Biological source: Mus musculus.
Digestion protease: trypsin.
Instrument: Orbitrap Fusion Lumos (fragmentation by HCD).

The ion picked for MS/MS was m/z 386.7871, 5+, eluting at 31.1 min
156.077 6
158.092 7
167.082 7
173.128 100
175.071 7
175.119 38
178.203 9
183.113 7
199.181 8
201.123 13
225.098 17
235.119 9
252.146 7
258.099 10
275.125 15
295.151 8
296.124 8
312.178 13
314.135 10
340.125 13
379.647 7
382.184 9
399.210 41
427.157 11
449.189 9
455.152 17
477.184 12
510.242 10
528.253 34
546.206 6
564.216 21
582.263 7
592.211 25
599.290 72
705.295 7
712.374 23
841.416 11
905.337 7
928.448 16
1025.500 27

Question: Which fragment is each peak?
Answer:
  175.12 y1+ +R
  312.18 y2+ +H
  399.21 y3+ +S
  528.25 y4+ +E
  599.29 y5+ +A
  712.37 y6+ +I
  841.42 y7+ +E
  928.45 y8+ +S
  1025.50 y9+ +P
  201.12 b2+ +SL
  158.09 y1-NH3+
  295.15 y2-NH3+
  382.18 y3-NH3+
  510.24 y4-H2O+
  582.26 y5-NH3+
  183.11 b2-H2O+
  173.13 a2+
  225.10 internal-SH
  235.12 internal-HP
  275.13 internal-HH
  296.12 internal-PSE-H2O
  314.14 internal-PSE
  340.13 internal-SDH
  455.15 internal-DSDH
  477.18 internal-SDHH

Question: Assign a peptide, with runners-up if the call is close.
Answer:
* SLLDSDHHPSEIAESHR [very high, 99%]

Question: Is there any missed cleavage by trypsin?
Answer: The peptide contains none.

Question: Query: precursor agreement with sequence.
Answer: Error in ppm: +0.8 (calculated m/z 386.7868).